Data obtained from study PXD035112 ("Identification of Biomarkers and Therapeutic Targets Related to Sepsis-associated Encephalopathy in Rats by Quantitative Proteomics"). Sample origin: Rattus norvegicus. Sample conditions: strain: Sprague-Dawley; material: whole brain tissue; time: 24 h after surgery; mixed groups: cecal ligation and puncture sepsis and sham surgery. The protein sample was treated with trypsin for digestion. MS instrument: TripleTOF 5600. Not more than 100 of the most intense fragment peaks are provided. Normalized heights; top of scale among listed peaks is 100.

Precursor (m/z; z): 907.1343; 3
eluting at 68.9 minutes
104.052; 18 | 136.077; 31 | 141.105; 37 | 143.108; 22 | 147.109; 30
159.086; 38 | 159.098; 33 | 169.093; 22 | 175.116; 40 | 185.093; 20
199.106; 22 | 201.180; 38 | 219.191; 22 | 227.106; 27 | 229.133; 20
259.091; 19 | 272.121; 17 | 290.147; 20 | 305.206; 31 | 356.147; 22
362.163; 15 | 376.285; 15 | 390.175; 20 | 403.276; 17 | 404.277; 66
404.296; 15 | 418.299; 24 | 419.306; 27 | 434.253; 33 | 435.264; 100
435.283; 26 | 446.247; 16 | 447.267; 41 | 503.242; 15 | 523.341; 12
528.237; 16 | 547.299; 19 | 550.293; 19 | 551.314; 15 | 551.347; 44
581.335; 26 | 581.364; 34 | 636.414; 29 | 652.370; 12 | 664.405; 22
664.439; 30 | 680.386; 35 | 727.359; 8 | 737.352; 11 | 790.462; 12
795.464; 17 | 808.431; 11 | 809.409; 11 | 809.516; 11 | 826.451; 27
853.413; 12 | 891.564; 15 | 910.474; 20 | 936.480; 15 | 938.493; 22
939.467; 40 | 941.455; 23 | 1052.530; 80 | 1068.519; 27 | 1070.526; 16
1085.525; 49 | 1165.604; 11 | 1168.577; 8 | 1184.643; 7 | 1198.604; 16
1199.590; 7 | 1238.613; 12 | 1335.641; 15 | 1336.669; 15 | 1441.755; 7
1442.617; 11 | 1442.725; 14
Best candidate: [+304.2054]-EFVEEFIWPAVQSSALYEDR
Match probability: 90%
Modified residues: an iTRAQ 8-plex tag on the N-terminus; Elemental formula: C119[13C]7H183N28[15N]O38; Monoisotopic mass: 2718.3484 Da; Error: +12.0 ppm; Cleavages seen: 10 of 19; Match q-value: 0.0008; From protein: Argininosuccinate synthase (Ass1, P09034); Protein positions: 67-86
Ions assigned:
175.116: y1
290.147: y2
853.413: y7
1238.613: y11
1335.641: y12
434.253: b1
680.386: b3
938.493: b5
1085.525: b6
1198.604: b7
809.409: y14-NH3^2
910.474: a5
136.077: Imm-Y